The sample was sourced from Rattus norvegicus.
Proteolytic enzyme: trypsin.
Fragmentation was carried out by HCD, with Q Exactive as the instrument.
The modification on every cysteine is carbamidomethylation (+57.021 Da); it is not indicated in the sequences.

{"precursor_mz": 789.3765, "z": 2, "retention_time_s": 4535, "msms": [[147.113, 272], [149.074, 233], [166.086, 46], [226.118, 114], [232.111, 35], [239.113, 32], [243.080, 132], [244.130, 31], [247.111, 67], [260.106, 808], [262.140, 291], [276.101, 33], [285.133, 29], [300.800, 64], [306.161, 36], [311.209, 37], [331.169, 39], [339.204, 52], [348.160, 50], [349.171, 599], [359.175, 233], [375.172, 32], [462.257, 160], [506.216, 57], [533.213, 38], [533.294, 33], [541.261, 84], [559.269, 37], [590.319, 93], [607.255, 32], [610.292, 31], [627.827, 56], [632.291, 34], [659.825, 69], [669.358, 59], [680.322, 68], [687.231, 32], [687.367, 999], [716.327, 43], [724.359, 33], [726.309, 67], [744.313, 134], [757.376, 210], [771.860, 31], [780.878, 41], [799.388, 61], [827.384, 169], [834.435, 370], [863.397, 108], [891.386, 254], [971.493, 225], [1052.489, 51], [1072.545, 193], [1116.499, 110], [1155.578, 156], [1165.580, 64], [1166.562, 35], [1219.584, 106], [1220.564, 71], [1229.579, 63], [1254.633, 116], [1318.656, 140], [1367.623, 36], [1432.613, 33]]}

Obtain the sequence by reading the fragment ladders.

Precursor: m/z 789.3765; charge: 2+; neutral mass: 1576.738 Da.

Reading the y ions from the C-terminus, with water plus a proton (19.018) as the start:
y1 147.113: +128.095 = K
y2 262.140: +115.027 = D
y3 349.171: +87.031 = S
y4 462.257: +113.086 = L/I
y5 533.294: +71.037 = A
y6 590.319: +57.025 = G
y7 687.367: +97.048 = P
y8 834.435: +147.068 = F
y9 971.493: +137.058 = H
y10 1072.545: +101.052 = T
y11 1219.584: +147.039 = M(+15.99)
y12 1318.656: +99.072 = V
From the final y ion to the whole peptide (MH+): 259.09 = a gap that fits C(+57.02) + V, or M + Q (order open)

Series: b; read from: N-terminus; start: a proton (1.007):
b2 260.106: +259.099 = a gap that fits C(+57.02) + V, or M + Q (order open)
b3 359.175: +99.069 = V
b5 607.255: +248.080 = a gap that fits M(+15.99) + T (order open)
b6 744.313: +137.058 = H
b7 891.386: +147.073 = F
b? 1116.499: +225.113 = a gap that fits P + Q (order open)
b? 1229.579: +113.080 = L/I
Last b ion to whole peptide (MH+, less water): 330.16 = an unread stretch

From these steps alone: [gap 259.099]VM(ox)THFPGALSDK. Mass does not tell L from I, so L stands for either.

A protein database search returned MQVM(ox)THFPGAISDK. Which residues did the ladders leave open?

Gap 259.099 -> MQ (259.099)
Its calculated mass is 1576.738 Da, and the precursor gives 1576.738.

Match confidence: 0.99
Fragment annotation: y1 = 147.113; internal-PGA = 226.118; a2 = 232.111; internal-TH = 239.113; b2-NH3 = 243.080; y2-H2O = 244.130; internal-VM(ox) = 247.111; b2 = 260.106; y2 = 262.140; internal-HF = 285.133; internal-PGAI = 339.204; internal-VM(ox)T = 348.160; y3 = 349.171; b3 = 359.175; internal-QVM(ox) = 375.172; y4 = 462.257; y5 = 533.294; internal-PGAISD = 541.261; y6 = 590.319; b5 = 607.255; y11^2 = 610.292; y12-CH4SO^2 = 627.827; y12^2 = 659.825; y7-H2O = 669.358; b6-CH4SO = 680.322; y7 = 687.367; b13^2 = 716.327; b6-H2O = 726.309; b6 = 744.313; precursor-CH4SO^2 = 757.376; b7-CH4SO = 827.384; y8 = 834.435; b7 = 891.386; y9 = 971.493; y10 = 1072.545; b10 = 1116.499; y11-CH4SO = 1155.578; b11-CH4SO = 1165.580; y11 = 1219.584; b11 = 1229.579; y12 = 1318.656